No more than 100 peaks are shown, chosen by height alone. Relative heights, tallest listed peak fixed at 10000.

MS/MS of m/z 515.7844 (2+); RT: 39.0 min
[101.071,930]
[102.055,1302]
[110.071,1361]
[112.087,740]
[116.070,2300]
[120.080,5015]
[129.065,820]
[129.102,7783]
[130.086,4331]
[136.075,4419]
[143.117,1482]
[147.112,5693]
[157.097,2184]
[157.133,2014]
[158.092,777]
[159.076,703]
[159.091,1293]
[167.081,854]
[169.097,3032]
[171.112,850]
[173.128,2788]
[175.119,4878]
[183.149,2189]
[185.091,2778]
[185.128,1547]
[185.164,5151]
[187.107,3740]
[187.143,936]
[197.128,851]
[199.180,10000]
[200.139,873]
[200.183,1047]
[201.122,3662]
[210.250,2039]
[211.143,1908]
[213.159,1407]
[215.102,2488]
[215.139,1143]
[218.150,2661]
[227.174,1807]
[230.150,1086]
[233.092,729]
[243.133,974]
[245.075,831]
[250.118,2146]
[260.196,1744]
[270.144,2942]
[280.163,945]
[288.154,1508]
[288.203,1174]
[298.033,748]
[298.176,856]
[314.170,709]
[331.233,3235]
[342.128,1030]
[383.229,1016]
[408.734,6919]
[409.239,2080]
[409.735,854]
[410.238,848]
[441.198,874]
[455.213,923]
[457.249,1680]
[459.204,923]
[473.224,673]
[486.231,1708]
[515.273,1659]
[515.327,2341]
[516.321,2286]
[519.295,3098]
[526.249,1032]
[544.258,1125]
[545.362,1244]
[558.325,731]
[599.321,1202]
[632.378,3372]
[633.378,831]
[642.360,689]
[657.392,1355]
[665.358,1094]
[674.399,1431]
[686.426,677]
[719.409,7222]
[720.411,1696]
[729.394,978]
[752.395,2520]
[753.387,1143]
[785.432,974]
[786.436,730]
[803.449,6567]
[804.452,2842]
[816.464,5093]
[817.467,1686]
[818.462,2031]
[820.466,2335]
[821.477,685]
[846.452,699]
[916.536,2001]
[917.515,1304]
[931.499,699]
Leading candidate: VDPSLGMIAK (0.99)
Modified residues: none; Calculated monoisotopic mass: 1029.5529 Da; Precursor error: +1.3 ppm; Intensity explained: 34%; Source protein: Carnitine O-palmitoyltransferase 1, liver isoform (Cpt1a, P97742); Residues: 77-86; Neutral mass: 1029.554 Da; Order not fixed by the main ion series: V1-D2, G6-M7
Marked peaks:
* 129.102 = y1-H2O
* 719.409 = y7
* 408.734 = y8++
* 147.112 = y1
* 816.464 = y8
* 130.086 = y1-NH3
* 187.107 = a2
* 201.122 = y2-NH3
* 632.378 = y6
* 331.233 = y3
* 519.295 = y5
* 218.150 = y2
* 215.102 = b2
* 409.239 = y8++ iso1
* 720.411 = y7 iso1
* 817.467 = y8 iso1
* 599.321 = int. PSLGMI
* 280.163 = int. PSL-H2O
* 200.139 = y2-H2O
* 298.176 = int. PSL
* 633.378 = y6 iso1

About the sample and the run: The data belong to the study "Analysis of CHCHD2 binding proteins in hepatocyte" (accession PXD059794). Derived from Mus musculus. Sample details: material: primary hepatocytes; genotype: overexpression of human CHCHD2 (adenovirus); extract: co-immunoprecipitation eluate. enzyme=trypsin. Note that the instrument was Q Exactive HF.